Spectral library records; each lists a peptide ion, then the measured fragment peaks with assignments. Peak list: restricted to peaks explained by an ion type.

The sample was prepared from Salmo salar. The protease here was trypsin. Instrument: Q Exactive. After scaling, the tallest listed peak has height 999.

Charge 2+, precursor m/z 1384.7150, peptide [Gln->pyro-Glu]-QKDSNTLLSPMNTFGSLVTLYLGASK
216.133	118 = y2-H2O;
234.144	477 = y2;
240.134	148 = b2;
277.155	114 = internal LY;
314.206	148 = internal LLS;
327.166	136 = a3;
355.161	461 = b3;
362.202	970 = y4;
424.181	137 = b4-H2O;
442.191	209 = b4;
475.286	499 = y5;
556.235	446 = b5;
638.350	999 = y6;
742.373	161 = a7;
752.354	417 = b7-H2O;
753.342	760 = b7-NH3;
770.361	382 = b7;
852.483	779 = y8;
866.426	218 = b8-NH3;
883.452	512 = b8;
951.543	404 = y9;
970.491	438 = b9;
1208.691	639 = y12;
1798.938	927 = y17;
1885.958	535 = y18;
1999.032	171 = y19
How sure: almost certain

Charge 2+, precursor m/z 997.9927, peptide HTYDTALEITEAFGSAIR
175.119	208 = y1;
187.144	227 = internal IT-CO;
215.139	238 = internal IT;
239.114	999 = b2;
499.197	133 = b4-H2O;
503.294	130 = y5;
517.202	236 = b4;
600.241	113 = b5-H2O;
618.255	80 = b5;
650.356	136 = y6;
671.277	181 = b6-H2O;
689.291	167 = b6;
721.396	384 = y7;
784.359	82 = b7-H2O;
802.374	145 = b7;
850.439	135 = y8;
931.420	173 = b8;
951.489	456 = y9;
988.991	380 = parent-H2O^2;
1064.572	491 = y10;
1175.609	85 = y11-H2O;
1193.615	589 = y11;
1306.699	345 = y12;
1377.738	347 = y13;
1478.780	409 = y14;
1593.812	301 = y15;
1756.875	730 = y16;
1840.875	39 = y17-NH3;
1857.917	185 = y17
How sure: almost certain